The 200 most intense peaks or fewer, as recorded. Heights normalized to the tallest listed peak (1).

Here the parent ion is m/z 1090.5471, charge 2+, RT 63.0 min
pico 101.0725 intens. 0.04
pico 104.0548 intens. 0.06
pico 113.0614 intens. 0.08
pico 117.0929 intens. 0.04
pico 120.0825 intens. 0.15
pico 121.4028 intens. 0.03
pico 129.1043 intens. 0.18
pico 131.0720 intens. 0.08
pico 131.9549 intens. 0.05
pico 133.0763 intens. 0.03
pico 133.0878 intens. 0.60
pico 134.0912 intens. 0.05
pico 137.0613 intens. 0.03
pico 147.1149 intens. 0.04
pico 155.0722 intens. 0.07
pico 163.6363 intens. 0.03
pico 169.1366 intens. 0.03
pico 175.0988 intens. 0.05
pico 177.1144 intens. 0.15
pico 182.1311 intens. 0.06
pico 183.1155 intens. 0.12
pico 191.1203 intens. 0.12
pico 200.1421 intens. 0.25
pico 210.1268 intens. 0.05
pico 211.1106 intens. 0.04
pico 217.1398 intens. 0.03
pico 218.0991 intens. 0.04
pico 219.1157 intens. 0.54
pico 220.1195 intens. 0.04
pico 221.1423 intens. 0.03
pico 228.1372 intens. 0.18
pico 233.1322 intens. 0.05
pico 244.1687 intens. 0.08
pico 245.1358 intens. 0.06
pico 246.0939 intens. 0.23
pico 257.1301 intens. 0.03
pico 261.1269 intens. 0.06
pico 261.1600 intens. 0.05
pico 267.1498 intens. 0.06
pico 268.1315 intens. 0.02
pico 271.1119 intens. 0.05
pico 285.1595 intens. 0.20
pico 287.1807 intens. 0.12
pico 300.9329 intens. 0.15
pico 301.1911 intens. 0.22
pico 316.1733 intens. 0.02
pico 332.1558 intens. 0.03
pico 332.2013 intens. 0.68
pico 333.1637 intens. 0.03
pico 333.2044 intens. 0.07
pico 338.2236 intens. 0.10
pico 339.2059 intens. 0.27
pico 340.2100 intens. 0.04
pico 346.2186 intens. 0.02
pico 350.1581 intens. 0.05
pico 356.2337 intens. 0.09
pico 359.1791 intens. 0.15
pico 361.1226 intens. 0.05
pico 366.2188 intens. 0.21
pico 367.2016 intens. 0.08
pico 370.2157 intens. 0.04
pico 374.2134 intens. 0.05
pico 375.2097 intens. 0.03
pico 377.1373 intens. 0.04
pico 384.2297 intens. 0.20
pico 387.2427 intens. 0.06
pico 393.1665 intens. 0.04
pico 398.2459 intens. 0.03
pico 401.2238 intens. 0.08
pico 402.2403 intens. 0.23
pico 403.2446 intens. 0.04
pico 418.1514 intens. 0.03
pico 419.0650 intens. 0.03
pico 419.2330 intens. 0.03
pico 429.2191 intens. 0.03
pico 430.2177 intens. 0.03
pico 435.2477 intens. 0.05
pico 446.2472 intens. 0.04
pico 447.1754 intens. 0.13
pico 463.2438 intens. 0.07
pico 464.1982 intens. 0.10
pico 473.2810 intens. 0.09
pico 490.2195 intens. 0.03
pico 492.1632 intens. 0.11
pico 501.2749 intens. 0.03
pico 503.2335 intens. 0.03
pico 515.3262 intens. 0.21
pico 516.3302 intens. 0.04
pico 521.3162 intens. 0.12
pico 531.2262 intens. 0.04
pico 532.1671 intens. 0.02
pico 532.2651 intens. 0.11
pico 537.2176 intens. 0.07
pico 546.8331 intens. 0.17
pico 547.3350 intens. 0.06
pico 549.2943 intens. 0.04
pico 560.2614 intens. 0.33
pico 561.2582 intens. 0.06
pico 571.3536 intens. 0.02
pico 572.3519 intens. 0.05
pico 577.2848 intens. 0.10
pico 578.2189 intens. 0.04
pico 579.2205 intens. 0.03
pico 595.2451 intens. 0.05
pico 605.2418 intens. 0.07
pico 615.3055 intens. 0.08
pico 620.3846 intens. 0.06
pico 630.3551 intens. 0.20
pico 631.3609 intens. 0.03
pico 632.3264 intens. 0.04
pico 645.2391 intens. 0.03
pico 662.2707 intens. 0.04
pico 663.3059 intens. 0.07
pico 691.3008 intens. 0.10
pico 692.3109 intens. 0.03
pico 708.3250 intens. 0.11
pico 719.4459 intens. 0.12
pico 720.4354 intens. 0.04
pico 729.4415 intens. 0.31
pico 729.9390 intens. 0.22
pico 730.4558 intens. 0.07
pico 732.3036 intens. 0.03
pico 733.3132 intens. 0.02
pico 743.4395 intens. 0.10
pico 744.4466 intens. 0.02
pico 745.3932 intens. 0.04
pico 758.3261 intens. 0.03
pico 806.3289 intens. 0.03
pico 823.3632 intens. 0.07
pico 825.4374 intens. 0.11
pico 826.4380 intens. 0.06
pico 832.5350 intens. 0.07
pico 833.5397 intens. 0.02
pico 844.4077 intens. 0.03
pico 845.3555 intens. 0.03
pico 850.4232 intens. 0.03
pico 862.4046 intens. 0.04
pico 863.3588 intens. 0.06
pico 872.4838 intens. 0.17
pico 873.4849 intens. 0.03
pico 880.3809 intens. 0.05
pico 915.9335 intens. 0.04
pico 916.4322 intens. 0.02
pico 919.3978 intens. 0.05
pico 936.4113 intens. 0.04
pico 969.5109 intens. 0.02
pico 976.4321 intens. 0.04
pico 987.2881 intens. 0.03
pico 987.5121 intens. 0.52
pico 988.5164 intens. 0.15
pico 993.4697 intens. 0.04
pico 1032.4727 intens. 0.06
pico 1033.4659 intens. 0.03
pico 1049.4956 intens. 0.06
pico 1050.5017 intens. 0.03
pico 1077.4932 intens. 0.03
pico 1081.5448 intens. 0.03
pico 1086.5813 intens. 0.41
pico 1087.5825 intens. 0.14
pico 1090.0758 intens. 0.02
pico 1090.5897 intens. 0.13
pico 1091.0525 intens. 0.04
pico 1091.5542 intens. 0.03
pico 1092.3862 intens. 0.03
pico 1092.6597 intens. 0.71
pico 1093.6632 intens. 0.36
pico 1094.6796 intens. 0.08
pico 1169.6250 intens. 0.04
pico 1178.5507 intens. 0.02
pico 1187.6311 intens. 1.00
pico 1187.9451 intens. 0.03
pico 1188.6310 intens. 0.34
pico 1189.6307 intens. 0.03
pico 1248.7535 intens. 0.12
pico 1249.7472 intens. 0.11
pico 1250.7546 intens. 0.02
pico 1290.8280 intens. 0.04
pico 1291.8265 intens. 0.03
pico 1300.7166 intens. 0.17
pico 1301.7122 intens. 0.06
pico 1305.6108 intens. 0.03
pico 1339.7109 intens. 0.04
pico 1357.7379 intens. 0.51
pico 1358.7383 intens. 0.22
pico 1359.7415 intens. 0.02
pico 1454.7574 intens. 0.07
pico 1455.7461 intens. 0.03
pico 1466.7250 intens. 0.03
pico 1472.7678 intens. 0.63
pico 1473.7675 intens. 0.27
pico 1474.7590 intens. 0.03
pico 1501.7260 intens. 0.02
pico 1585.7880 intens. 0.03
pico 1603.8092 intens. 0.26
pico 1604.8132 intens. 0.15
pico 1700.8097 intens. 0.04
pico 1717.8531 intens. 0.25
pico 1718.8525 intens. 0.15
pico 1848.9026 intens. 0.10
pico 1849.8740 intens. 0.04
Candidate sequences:
- FAIMNMDGLTVDEIDLTGPK (99%)
Calculated monoisotopic mass: 2179.0541 Da
Order not fixed by the main ion series: F1-A2
Interpreted peaks: imm(M) (104.0548), imm(F) (120.0825), y1-H2O (129.1043), y1 (147.1149), a2 (191.1203), internal-IM-CO (217.1398), internal-MN-CO (218.0991), b2 (219.1157), b2 isotope (220.1195), y2 (244.1687), internal-IM (245.1358), internal-MN (246.0939), y3 (301.1911), internal-AIM (316.1733), b3 (332.2013), b3 isotope (333.2044), internal-IMN (359.1791), internal-NMD (361.1226), internal-MNM (377.1373), y4-H2O (384.2297), y4 (402.2403), y4 isotope (403.2446), internal-AIMN (430.2177), a4 (435.2477), b4 (463.2438), internal-IMNM (490.2195), internal-MNMD (492.1632), y5 (515.3262), y5 isotope (516.3302), a5 (549.2943), b5-NH3 (560.2614), b5 (577.2848), y6 (630.3551), y6 isotope (631.3609), b6-NH3 (691.3008), b6 (708.3250), y7 (743.4395), y7 isotope (744.4466), b7-NH3 (806.3289), b7 (823.3632), y16-H2O++ (850.4232), b8-NH3 (863.3588), y8 (872.4838), y8 isotope (873.4849), b8 (880.3809), b9-NH3 (976.4321), y9 (987.5121), y9 isotope (988.5164), b9 (993.4697), b10-NH3 (1077.4932), precursor-H2O++ (1081.5448), y10 (1086.5813), y10 isotope (1087.5825), y11-H2O (1169.6250), y11 (1187.6311), y11 isotope (1188.6310), y11 2nd isotope (1189.6307), y12 (1300.7166), y12 isotope (1301.7122), y13 (1357.7379), y13 isotope (1358.7383), y13 2nd isotope (1359.7415), y14-H2O (1454.7574), y14 (1472.7678), y14 isotope (1473.7675), y14 2nd isotope (1474.7590), y15-H2O (1585.7880), y15 (1603.8092), y15 isotope (1604.8132), y16 (1717.8531), y16 isotope (1718.8525), y17 (1848.9026)

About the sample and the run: The sample: material: bacterial cells; medium: meat simulation medium; time: exponential growth phase. The digestion used trypsin. Note that the data were acquired on Q Exactive HF-X with HCD fragmentation.